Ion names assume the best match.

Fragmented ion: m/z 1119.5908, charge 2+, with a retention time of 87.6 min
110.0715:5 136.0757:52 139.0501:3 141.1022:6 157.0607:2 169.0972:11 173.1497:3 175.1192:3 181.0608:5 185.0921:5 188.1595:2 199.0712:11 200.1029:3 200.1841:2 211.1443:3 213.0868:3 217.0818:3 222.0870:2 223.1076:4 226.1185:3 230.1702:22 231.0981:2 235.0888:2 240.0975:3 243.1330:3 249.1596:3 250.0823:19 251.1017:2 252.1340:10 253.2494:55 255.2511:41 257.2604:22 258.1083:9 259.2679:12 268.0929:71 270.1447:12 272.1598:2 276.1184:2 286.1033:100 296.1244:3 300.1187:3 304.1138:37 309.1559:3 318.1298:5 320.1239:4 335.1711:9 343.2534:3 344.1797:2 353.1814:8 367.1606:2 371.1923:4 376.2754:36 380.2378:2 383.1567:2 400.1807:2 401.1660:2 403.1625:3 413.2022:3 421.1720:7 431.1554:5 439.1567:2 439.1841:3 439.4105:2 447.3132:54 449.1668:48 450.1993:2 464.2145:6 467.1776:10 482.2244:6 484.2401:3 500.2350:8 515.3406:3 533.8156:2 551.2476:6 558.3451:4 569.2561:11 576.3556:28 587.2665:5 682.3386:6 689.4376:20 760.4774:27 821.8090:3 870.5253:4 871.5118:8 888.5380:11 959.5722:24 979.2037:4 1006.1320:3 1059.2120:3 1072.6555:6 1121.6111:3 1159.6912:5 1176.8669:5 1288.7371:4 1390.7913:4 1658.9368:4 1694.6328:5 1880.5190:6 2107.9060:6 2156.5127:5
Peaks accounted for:
136.0757 Y immonium
141.1022 int. PA-CO
169.0972 int. PA
199.0712 b2-H2O
200.1029 int. AQ
211.1443 int. LP
213.0868 int. TE-H2O
217.0818 b2
223.1076 int. SY-CO
230.1702 whole tag
231.0981 int. TE
243.1330 int. LE
251.1017 int. SY
252.1340 int. PAT-H2O
270.1447 int. PAT
272.1598 int. SIA
276.1184 a3
286.1033 b3-H2O
300.1187 int. TES-H2O
304.1138 b3
318.1298 int. TES
371.1923 int. PATT
376.2754 y1
439.1841 a4
447.3132 y2
449.1668 b4-H2O
467.1776 b4
500.2350 int. PATTE
558.3451 y3-H2O
576.3556 y3
587.2665 int. PATTES
689.4376 y4
760.4774 y5
870.5253 y6-H2O
871.5118 y6-NH3
888.5380 y6
959.5722 y7
1072.6555 y8
1159.6912 y9
1288.7371 y10
Sequence: [+42.0106]-SSSYLPATTESIAQALEAK[+229.1629]
P(correct): 0.99
Molecular formula: C95[13C]4H161N22[15N]O35; Error: +1.8 ppm; Matched intensity: 58%; Bond coverage: 13 of 18; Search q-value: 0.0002; Source protein: 26S proteasome regulatory subunit rpn6 (KIW84_050854, A0A9D4WII6); Location: 2-20; Precursor neutral mass: 2237.167 Da; Order not shown by the fragments: S1-S2, L5-T9

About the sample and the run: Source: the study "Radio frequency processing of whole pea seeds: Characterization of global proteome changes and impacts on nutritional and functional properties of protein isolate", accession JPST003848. Material from Lathyrus oleraceus subsp. oleraceus was analysed. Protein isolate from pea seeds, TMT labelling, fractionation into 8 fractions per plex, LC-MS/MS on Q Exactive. Conditions of this sample: material: seed protein isolate. Proteolysis was carried out with trypsin. Tandem mass spectra were obtained on Q Exactive.